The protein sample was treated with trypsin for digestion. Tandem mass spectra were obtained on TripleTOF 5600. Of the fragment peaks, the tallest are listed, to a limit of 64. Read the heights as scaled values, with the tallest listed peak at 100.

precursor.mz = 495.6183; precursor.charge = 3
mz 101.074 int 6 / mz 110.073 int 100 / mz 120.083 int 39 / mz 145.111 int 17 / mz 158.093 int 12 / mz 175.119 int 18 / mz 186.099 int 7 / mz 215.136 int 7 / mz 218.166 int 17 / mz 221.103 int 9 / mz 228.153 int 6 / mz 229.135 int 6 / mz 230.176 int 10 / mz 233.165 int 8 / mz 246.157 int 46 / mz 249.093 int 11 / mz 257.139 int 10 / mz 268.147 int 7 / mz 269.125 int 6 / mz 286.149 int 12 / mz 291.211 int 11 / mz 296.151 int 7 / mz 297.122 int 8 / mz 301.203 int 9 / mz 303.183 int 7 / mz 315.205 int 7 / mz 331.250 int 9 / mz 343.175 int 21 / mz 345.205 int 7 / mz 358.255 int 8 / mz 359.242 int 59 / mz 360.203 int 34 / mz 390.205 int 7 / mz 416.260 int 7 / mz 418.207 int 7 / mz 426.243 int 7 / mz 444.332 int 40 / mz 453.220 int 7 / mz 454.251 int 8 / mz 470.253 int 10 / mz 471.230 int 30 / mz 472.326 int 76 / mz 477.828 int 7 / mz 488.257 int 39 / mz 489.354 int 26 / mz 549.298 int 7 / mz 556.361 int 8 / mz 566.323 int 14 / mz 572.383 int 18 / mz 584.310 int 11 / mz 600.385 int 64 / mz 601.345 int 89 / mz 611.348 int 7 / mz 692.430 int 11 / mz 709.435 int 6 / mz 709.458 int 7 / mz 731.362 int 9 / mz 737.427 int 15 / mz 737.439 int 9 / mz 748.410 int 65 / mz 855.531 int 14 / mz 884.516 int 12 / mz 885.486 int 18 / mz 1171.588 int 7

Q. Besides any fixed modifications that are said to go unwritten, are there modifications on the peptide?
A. Yes: an iTRAQ 4-plex tag on the N-terminus.

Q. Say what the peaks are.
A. {"y1+": 175.12, "y3+": 303.18, "y4+": 360.20, "y5+": 488.26, "y6+": 601.35, "y7+": 748.41, "y8+": 885.49, "b1+": 246.16, "b2+": 359.24, "b3+": 472.33, "b4+": 600.39, "b5+": 737.44, "b6+": 884.52, "y1-NH3+": 158.09, "y3-NH3+": 286.15, "y4-NH3+": 343.18, "y5-NH3+": 471.23, "y6-NH3+": 584.31, "b10-H2O++": 611.35, "a1+": 218.17, "a2+": 331.25, "a3+": 444.33, "immonium H": 110.07, "immonium F": 120.08, "whole tag": 145.11}

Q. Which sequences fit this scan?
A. [iTRAQ4plex]-TLLQHFLQGGAR
Assignment confidence: 99%

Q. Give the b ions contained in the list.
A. b1, b2, b3, b4, b5 and b6.

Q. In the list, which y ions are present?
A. y1, y3, y4, y5, y6, y7 and y8.

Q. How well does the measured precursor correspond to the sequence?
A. theoretical_mz=495.6200; error=-3.4 ppm.

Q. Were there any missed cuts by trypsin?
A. None present.